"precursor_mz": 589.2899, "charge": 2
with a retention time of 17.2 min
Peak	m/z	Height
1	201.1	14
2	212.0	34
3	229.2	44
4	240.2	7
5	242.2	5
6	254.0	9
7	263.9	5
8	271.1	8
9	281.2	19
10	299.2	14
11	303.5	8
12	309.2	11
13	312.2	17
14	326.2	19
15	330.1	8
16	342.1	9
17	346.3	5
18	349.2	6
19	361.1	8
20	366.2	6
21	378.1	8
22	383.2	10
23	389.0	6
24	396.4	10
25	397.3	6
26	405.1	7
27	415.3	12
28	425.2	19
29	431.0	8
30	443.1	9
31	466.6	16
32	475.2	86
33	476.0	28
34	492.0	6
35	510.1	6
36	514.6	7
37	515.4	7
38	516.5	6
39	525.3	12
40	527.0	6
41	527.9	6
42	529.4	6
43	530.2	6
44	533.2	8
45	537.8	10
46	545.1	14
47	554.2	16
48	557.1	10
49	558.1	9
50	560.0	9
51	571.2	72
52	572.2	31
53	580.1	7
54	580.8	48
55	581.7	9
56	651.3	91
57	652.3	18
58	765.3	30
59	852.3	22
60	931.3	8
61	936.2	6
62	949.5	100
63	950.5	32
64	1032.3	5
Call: NNPSNPEIHR
Confidence: 0.99
Other candidates: none close
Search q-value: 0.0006 | Protein: Cysteine synthase (cysK, P37887) | Cleavage: one end was not made by the enzyme
Matched peaks: 949.5 [y8], 651.3 [y5], 475.2 [y8^2], 229.2 [b2], 212.0 [b2-NH3], 950.5 [y8 iso1], 765.3 [y6], 852.3 [y7], 326.2 [b3 or y5^2], 425.2 [y3], 652.3 [y5 iso1], 312.2 [y2], 554.2 [y4], 201.1 [a2], 309.2 [b3-NH3], 383.2 [y6^2], 510.1 [b5-NH3]

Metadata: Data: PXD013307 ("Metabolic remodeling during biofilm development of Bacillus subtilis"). Source organism: Bacillus subtilis subsp. subtilis NCIB 3610 = ATCC 6051 = DSM 10. Proteolysis was carried out with trypsin. Fragmentation: HCD. Fragments were measured at unit resolution, so match them within 0.5 m/z.